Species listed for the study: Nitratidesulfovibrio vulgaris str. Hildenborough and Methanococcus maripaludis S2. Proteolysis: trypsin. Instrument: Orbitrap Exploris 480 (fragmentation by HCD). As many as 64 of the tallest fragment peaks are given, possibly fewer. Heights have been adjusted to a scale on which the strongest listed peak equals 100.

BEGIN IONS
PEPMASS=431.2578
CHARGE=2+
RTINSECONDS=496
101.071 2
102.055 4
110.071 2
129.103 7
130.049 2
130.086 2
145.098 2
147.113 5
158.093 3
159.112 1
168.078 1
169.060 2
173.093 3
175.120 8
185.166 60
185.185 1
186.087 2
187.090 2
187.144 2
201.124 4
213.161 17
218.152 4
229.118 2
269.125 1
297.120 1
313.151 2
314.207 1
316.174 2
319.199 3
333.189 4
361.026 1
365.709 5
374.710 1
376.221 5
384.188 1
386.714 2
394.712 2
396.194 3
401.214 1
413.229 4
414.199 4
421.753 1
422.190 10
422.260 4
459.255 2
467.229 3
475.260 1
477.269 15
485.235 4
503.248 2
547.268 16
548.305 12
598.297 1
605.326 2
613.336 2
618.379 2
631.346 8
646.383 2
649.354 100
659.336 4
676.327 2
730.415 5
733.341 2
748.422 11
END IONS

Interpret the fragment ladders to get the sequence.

Neutral mass 860.501 Da (precursor m/z 431.2578, 2+).

Series: y; read from: C-terminus; start: water plus a proton (19.018):
y1 147.113: +128.095 = K
y2 218.152: +71.039 = A
y3 319.199: +101.047 = T
y4 376.221: +57.022 = G
y5 477.269: +101.048 = T
y6 548.305: +71.036 = A
y7 649.354: +101.049 = T
y8 748.422: +99.068 = V
MH+ minus the last y ion: 113.09 = L/I

The b ions, taken from the N-terminus, build up from a proton (1.007):
b2 213.161: +212.154 = tentatively L/I + V, order unknown
b3 314.207: +101.046 = T

The spectrum matches LVTATGTAK, whose calculated mass is 860.497 Da. The ladders do not distinguish L from I.

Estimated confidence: almost certain, 99%
Peaks accounted for: {"y1": 147.113, "y2": 218.152, "y3": 319.199, "y4": 376.221, "y5": 477.269, "y6": 548.305, "y7": 649.354, "y8": 748.422, "b2": 213.161, "b3": 314.207, "y1-H2O": 129.103, "y1-NH3": 130.086, "y2-NH3": 201.124, "y5-H2O": 459.255, "y7-H2O": 631.346, "y7-H2O(2+)": 316.174, "y8-H2O": 730.415, "y8-H2O(2+)": 365.709, "a2": 185.166, "int TA-CO": 145.098, "int TA": 173.093}